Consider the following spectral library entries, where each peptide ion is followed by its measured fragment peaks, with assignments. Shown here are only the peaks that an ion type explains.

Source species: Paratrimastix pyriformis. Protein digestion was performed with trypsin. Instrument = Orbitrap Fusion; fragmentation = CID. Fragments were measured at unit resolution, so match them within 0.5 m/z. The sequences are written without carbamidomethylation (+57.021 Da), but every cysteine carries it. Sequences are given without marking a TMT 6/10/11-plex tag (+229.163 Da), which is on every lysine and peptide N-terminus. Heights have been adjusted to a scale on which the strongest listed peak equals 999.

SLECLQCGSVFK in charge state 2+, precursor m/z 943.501
[376.3 954] (y1);
[523.4 621] (y2);
[622.5 265] (y3);
[719.4 574] (b4);
[720.4 294] (b4 isotope);
[766.5 346] (y5);
[832.4 495] (b5);
[926.4 999] (y6);
[934.8 883] (prec-H2O²⁺);
[960.4 548] (b6);
[1264.7 349] (b9)
Estimated probability: 99%

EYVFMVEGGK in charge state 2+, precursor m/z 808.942
[331.2 117] (a1);
[359.3 339] (b1);
[376.3 107] (y1);
[433.3 93] (y2);
[473.4 158] (y3-NH3);
[474.3 44] (y3-NH3 isotope);
[490.3 679] (y3);
[494.3 92] (a2);
[522.3 576] (b2);
[593.5 202] (a3);
[601.4 87] (y4-H2O);
[619.4 691] (y4);
[620.3 49] (y4 isotope);
[621.4 796] (b3);
[718.5 571] (y5);
[740.4 89] (a4);
[768.4 605] (b4);
[799.9 287] (prec-H2O²⁺);
[849.5 459] (y6);
[899.6 621] (b5);
[996.6 999] (y7);
[997.8 114] (y7 isotope);
[998.8 533] (b6);
[1095.7 366] (y8);
[1096.5 30] (y8 isotope);
[1099.7 41] (a7);
[1127.7 605] (b7);
[1184.7 104] (b8);
[1258.8 389] (y9)
Estimated probability: 99%

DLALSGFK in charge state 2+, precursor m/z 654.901
[345.3 757] (b1);
[376.3 346] (y1);
[430.4 172] (a2);
[458.3 512] (b2);
[501.4 113] (a3);
[523.4 198] (y2);
[529.3 999] (b3);
[530.2 76] (b3 isotope);
[580.3 608] (y3);
[581.4 43] (y3 isotope);
[614.4 107] (a4);
[624.4 29] (b4-H2O);
[642.4 660] (b4);
[643.4 55] (b4 isotope);
[645.9 473] (prec-H2O²⁺);
[667.4 943] (y4);
[711.4 56] (b5-H2O);
[729.5 428] (b5);
[768.4 53] (b6-H2O);
[780.5 771] (y5);
[781.7 92] (y5 isotope);
[786.5 149] (b6);
[833.6 28] (y6-H2O);
[851.6 683] (y6);
[905.5 79] (a7);
[933.7 204] (b7);
[964.7 558] (y7)
Estimated probability: 99%